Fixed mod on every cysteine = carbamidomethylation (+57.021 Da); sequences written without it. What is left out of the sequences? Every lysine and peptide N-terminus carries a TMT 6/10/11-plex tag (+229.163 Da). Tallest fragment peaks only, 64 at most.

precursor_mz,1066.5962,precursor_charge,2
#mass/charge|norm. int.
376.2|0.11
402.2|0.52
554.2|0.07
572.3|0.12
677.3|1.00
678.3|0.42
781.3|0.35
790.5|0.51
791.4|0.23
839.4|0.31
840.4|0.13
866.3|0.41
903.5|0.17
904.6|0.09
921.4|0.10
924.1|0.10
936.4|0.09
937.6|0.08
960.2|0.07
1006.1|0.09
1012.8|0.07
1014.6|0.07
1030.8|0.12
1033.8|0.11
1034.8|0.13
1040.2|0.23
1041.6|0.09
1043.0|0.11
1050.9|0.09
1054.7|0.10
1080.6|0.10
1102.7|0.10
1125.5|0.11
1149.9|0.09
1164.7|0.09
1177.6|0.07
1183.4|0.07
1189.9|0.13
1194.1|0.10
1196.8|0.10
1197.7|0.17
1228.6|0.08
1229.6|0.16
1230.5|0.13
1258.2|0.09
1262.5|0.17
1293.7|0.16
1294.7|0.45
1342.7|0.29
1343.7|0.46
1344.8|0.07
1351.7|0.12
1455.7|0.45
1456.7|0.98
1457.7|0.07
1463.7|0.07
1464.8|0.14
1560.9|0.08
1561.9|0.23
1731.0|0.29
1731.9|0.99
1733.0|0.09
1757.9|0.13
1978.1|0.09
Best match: GDP(ox)GPP(ox)GPPPVILP(ox)GMK
Confidence: 0.60
Other contenders: GDP(ox)GPP(ox)GPPPVILPGM(ox)K (prob. 0.10)
Neutral mass: 2131.178 Da
Peak annotations (top candidate): y4+ (677.3), b2+ (402.2), y5+ (790.5), b13+ (1455.7), y4+ M+1 (678.3), y15++ (866.3), y13++ (781.3), b7+ (839.4), y15+ (1731.0), b12+ (1342.7), y5+ M+1 (791.4), y6+ (903.5), b11+ (1229.6), y10+ (1293.7), b7+ M+1 (840.4), b11+ M+1 (1230.5), b4+ (572.3), y1+ (376.2), y9+ (1196.8), y6+ M+1 (904.6), b8+ (936.4), y13+ (1560.9), y12+ (1463.7), b4-H2O+ (554.2)

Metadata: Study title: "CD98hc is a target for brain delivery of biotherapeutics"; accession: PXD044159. Biological source: Homo sapiens. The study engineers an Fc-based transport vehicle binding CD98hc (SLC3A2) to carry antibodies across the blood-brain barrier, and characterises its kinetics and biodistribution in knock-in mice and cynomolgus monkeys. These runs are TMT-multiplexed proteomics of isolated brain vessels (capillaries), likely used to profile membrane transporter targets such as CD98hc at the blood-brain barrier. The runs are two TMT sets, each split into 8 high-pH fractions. The digesting enzyme was trypsin. Precursors were fragmented using CID; instrument: Orbitrap Fusion. Fragments were measured at unit resolution, so match them within 0.5 m/z.